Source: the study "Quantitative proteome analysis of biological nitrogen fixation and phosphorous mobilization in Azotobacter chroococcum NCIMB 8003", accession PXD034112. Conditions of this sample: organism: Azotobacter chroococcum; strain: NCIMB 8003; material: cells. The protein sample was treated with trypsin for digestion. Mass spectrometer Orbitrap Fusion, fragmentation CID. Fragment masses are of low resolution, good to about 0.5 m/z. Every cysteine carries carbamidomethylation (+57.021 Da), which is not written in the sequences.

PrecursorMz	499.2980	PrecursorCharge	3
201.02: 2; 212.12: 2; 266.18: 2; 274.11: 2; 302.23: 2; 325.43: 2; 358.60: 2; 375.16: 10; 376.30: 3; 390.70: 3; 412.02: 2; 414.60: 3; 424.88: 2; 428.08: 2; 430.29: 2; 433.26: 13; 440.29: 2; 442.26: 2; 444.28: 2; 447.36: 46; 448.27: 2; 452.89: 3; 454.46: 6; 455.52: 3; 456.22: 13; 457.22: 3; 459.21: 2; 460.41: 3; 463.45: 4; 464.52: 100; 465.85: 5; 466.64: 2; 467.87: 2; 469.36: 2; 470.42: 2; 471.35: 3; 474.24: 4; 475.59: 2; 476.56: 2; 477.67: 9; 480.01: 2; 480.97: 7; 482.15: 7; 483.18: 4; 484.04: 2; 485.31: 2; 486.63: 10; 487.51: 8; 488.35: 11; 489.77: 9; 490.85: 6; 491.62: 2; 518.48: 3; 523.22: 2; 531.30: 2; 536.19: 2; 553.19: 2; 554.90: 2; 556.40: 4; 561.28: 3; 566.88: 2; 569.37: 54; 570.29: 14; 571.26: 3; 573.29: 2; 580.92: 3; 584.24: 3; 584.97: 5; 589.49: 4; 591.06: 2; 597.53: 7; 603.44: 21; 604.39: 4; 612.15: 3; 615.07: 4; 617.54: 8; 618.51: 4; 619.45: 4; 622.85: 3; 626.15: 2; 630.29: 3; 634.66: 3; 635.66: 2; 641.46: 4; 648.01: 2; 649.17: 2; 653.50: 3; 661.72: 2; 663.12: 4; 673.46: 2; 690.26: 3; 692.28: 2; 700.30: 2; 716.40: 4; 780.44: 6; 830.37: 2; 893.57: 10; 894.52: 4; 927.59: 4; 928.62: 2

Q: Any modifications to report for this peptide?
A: No, none.

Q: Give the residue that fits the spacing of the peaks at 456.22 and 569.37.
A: The two peaks differ by 113.15; this matches leucine or isoleucine (L/I), residue mass 113.08.

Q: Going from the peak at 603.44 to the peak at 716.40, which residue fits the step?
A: They sit 112.96 apart, and that matches leucine or isoleucine (L/I) (residue mass 113.08).

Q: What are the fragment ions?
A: y3 +TVR (375.16), y5 +VE (603.44), y6 +L (716.40), y8 +PN (927.59), y8^2 (464.52), b4 (456.22), b5 +I (569.37), b7 +PN (780.44), b8 +L (893.57), b8^2 (447.36), y3 iso1 (376.30), b4 iso1 (457.22), b5 iso1 (570.29), y5 iso1 (604.39), b8 iso1 (894.52), y8 iso1 (928.62)

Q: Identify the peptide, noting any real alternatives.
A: RADLIPNLVETVR, 99%

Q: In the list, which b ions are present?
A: b4, b5, b7 and b8.